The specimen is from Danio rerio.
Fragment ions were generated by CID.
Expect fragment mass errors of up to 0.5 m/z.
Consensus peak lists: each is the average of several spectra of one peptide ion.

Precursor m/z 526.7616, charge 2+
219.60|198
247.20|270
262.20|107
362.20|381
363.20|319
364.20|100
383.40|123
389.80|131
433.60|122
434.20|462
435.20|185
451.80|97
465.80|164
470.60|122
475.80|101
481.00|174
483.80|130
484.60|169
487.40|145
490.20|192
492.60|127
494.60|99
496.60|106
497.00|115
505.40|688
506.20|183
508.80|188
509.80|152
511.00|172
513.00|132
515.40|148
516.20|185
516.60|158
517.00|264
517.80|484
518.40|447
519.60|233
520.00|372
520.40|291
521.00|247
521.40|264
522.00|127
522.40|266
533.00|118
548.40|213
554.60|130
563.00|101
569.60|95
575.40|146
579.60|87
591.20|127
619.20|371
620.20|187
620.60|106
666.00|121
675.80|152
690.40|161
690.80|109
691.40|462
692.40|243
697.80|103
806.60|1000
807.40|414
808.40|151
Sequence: VFDWAATSR
Posterior probability: 99%
Modified residues: none
Monoisotopic mass: 1051.5087 Da
Bonds covered: 6 of 8
Assignments: b2 247.20, y2 262.20, b3 362.20, y4 434.20, y4 iso1 435.20, y5 505.40, y5 iso1 506.20, p-H2O^2 517.80, b4 548.40, b5 619.20, b5 iso1 620.20, b6 690.40, y6 691.40, y6 iso1 692.40, y7 806.60, y7 iso1 807.40